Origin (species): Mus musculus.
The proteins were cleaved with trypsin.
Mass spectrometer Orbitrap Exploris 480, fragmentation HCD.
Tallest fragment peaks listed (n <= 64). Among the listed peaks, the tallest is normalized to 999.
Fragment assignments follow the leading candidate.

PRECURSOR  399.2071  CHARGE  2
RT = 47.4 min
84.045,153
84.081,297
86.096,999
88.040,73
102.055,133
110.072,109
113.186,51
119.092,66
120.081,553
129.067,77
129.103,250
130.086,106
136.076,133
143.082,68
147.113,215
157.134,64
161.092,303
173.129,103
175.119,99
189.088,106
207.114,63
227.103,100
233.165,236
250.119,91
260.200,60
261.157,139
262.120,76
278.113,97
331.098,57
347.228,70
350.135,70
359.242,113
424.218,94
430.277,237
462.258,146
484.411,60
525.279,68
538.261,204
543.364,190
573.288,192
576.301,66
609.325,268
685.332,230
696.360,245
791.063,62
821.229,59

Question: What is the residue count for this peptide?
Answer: A total of 7 residues.

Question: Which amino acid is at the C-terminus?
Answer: Lysine (K).

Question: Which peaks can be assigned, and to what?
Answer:
147.113: y1+ +K
260.200: y2+ +L
347.228: y3+ +S
462.258: y4+ +D
609.325: y5+ +F
696.360: y6+ +S
189.088: b2+ +TS
129.103: y1-H2O+
130.086: y1-NH3+
161.092: a2+
350.135: internal-SFD
84.081: imm(K-NH3)
86.096: imm(L/I)
88.040: imm(D)
120.081: imm(F)

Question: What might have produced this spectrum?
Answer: TSFDSLK
Match confidence: very high

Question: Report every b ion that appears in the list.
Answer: b2.